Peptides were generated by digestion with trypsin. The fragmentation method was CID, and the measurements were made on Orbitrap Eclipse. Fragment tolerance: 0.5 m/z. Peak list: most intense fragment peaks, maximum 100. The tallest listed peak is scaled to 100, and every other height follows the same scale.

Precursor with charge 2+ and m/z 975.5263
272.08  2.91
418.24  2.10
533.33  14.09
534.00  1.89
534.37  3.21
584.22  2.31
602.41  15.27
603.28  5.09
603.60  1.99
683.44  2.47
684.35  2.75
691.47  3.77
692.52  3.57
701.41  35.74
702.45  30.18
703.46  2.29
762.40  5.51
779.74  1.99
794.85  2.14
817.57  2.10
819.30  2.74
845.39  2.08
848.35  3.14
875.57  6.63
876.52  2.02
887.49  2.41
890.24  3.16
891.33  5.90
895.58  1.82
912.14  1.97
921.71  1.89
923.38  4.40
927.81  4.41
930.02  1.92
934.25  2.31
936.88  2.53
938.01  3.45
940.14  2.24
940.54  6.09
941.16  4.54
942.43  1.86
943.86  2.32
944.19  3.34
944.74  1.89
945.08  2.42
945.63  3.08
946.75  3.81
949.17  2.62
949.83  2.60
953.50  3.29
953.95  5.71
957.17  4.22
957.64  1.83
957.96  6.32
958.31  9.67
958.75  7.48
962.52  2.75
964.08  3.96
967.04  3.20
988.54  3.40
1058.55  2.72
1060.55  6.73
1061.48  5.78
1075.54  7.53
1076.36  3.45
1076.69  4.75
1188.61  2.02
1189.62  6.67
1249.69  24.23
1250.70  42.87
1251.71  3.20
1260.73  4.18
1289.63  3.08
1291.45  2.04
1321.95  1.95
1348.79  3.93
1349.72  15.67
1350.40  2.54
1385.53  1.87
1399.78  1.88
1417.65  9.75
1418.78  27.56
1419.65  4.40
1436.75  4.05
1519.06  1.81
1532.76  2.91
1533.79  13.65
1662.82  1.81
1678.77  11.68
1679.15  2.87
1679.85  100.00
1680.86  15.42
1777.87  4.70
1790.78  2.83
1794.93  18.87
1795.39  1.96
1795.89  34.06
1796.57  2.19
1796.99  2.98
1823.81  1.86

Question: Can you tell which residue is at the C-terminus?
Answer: It is arginine (R).

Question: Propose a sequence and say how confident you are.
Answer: (+304.21)-LDGTALSTADVPGSVSR
Confidence in the match: almost certain

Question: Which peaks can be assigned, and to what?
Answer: 418.24 is b1; 533.33 is b2; 602.41 is y6; 603.28 is y6 13C; 683.44 is y7-18; 684.35 is y7-17; 691.47 is b4; 701.41 is y7; 762.40 is b5; 875.57 is b6; 876.52 is b6 13C; 887.49 is y9; 962.52 is b7; 988.54 is y10; 1058.55 is y11-17; 1075.54 is y11; 1076.36 is y11 13C; 1188.61 is y12; 1249.69 is b10; 1348.79 is b11; 1399.78 is y15-18; 1417.65 is y15; 1532.76 is y16

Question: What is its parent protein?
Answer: exo-alpha-sialidase (KY5_6912c, A0A291QJD6), residues 546 to 562.

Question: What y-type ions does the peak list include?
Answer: y6, y7, y9, y10, y11, y12, y15 and y16.

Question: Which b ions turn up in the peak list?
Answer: b1, b2, b4, b5, b6, b7, b10 and b11.

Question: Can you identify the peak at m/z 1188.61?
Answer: Ion: y12. m/z: 1188.61. Corresponds to the last 12 residues (LSTADVPGSVSR), charge 1+.